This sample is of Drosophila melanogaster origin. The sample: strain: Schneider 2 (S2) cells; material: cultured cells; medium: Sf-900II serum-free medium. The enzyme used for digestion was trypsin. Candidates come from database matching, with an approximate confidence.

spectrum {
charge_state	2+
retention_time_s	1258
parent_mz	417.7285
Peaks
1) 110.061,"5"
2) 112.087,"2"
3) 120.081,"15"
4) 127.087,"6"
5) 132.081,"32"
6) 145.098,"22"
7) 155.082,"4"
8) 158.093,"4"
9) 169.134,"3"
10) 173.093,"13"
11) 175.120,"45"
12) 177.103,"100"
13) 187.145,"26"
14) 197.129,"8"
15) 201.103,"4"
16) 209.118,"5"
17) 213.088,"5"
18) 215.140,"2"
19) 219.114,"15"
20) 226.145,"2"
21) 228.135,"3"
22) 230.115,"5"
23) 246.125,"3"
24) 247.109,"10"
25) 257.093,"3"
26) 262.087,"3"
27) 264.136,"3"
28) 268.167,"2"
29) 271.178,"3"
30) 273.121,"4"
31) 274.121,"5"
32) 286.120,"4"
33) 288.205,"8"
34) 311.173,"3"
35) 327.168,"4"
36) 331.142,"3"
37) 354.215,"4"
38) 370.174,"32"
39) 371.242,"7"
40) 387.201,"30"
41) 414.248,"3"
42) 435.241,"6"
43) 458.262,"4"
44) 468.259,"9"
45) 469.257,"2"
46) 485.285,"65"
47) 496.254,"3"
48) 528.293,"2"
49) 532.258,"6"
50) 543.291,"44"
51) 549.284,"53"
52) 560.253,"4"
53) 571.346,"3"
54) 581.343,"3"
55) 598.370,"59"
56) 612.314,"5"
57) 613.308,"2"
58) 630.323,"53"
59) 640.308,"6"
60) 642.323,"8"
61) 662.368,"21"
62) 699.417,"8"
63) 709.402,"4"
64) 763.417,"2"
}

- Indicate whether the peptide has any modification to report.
  Yes. Reportable: oxidation on M5.

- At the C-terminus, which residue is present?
  Arginine, i.e. R.

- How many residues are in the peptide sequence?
  Residue count: 7.

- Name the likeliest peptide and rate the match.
  * ATINM(ox)LR - 99%

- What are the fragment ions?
  - 112.087: immonium R-NH3
- 145.098: a2
- 155.082: b2-H2O
- 158.093: y1-NH3
- 173.093: b2
- 175.120: y1
- 268.167: b3-H2O
- 271.178: y2-NH3
- 288.205: y2
- 371.242: y3-CH4SO
- 435.241: y3
- 485.285: y4-CH4SO
- 532.258: y4-NH3
- 549.284: y4
- 598.370: y5-CH4SO
- 662.368: y5
- 699.417: y6-CH4SO
- 763.417: y6